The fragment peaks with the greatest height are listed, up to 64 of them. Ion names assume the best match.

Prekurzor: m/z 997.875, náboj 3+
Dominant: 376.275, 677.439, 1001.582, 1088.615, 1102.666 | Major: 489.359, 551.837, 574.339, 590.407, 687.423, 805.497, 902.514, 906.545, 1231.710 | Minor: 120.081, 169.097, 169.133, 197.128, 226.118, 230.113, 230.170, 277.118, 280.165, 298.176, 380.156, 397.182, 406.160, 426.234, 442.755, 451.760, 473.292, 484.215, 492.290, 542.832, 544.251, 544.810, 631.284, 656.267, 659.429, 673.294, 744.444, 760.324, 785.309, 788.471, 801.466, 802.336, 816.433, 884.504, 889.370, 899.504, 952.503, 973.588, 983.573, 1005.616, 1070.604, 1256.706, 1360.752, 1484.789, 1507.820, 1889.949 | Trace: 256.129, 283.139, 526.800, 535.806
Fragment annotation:
m/z 376.28: y1 +K(+229.16)
m/z 489.36: y2 +L
m/z 590.41: y3 +T
m/z 677.44: y4 +S
m/z 805.50: y5 +Q
m/z 906.55: y6 +T
m/z 1005.62: y7 +V
m/z 1102.67: y8 +P
m/z 551.84: y8(2+)
m/z 1231.71: y9 +E
m/z 1360.75: y10 +E
m/z 1507.82: y11 +F
m/z 952.50: y16(2+)
m/z 473.29: b3 +(+229.16)-GSV
m/z 574.34: b4 +T
m/z 687.42: b5 +I
m/z 744.44: b6 +G
m/z 801.47: b7 +G
m/z 902.51: b8 +T
m/z 1001.58: b9 +V
m/z 1088.62: b10 +S
m/z 1256.71: b12 +PA
m/z 1484.79: b15 +GGN
m/z 1889.95: b18 +FEE
m/z 659.43: y4-H2O
m/z 788.47: y5-NH3
m/z 542.83: y8-H2O(2+)
m/z 884.50: b8-H2O
m/z 983.57: b9-H2O
m/z 1070.60: b10-H2O
m/z 973.59: a9
m/z 169.10: int PA
m/z 169.13: int PV-CO
m/z 197.13: int PV
m/z 226.12: int PAG
m/z 230.11: int TQ
m/z 256.13: int SPA
m/z 277.12: int FE
m/z 280.17: int PVT-H2O
m/z 283.14: int PAGG
m/z 298.18: int PVT
m/z 397.18: int PAGGN
m/z 406.16: int FEE
m/z 426.23: int PVTQ
m/z 544.25: int PAGGNF
m/z 120.08: imm F
m/z 230.17: whole tag
Peptide matches:
  (+229.16)-GSVTIGGTVSPAGGNFEEPVTQSTLK(+229.16), probability 99%
Mods: a TMT 6/10/11-plex tag on the N-terminus and a TMT 6/10/11-plex tag on K26 | Molecular formula: C125[13C]8H217N31[15N]2O44 | Share of listed intensity explained: 87% | Bond coverage: 20 of 25 | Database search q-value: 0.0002 | Order taken from the database: G1-V3, P11-A12, G13-N15

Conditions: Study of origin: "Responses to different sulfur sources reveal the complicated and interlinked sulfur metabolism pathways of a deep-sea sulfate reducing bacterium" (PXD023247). The biological material was derived from Oceanidesulfovibrio marinus. Cleavage enzyme: trypsin. Spectra were acquired by HCD fragmentation; the instrument was Q Exactive Plus.